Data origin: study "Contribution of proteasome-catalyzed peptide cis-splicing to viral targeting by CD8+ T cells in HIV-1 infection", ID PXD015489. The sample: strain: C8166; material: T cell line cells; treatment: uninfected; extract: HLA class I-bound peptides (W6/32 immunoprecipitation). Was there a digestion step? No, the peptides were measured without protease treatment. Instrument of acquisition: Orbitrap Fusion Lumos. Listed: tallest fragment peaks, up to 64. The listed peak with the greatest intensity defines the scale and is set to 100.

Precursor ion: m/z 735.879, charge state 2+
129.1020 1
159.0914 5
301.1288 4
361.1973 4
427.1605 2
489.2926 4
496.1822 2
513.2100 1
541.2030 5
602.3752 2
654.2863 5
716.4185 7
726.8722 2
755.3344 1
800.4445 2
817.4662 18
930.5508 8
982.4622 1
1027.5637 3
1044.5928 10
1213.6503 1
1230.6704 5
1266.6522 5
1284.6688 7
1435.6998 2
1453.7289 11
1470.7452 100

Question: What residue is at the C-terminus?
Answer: It is tryptophan (W).

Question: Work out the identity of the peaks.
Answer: 361.20 = y2, 489.29 = y3, 602.38 = y4, 716.42 = y5, 817.47 = y6, 930.55 = y7, 1044.59 = y8, 1230.67 = y9, 427.16 = b3, 541.20 = b4, 654.29 = b5, 755.33 = b6, 982.46 = b8, 1266.65 = b10, 800.44 = y6-NH3, 1027.56 = y8-NH3, 1213.65 = y9-NH3, 513.21 = a4, 726.87 = precursor-H2O^2+, 1470.75 = precursor, 301.13 = WN internal, 159.09 = imm W

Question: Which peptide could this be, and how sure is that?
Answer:
* (pyro)-QEWNLTNIKRW (very high)